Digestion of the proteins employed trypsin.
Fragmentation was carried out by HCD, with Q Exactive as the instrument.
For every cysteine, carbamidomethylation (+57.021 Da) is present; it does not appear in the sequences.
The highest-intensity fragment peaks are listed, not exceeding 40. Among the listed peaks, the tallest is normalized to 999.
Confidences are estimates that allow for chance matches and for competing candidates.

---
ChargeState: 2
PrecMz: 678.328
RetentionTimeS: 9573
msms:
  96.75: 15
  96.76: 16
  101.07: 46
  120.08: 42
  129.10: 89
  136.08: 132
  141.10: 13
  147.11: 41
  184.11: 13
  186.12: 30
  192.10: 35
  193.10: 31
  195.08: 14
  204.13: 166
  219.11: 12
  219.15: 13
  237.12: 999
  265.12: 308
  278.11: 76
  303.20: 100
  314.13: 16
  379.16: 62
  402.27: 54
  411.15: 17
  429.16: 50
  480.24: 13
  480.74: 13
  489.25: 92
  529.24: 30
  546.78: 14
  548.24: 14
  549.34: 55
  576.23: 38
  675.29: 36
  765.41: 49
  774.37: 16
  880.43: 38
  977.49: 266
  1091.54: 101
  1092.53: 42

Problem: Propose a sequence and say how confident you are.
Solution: TYNPDTDFVVGK [99%]

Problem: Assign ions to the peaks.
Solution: y1 147.11 | y2 204.13 | y3 303.20 | y4 402.27 | y5 549.34 | y7 765.41 | y8 880.43 | y9 977.49 | y9(2+) 489.25 | y10 1091.54 | b2 265.12 | b3 379.16 | y1-H2O 129.10 | y2-H2O 186.12 | y9-H2O(2+) 480.24 | a2 237.12 | internal YN 278.11 | internal PDT 314.13 | internal PDTD 429.16 | internal PDTDF 576.23 | internal PDTDFV 675.29 | imm. F 120.08 | imm. Y 136.08 | y9-H2O(2+)+i 480.74

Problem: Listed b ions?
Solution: b2 and b3.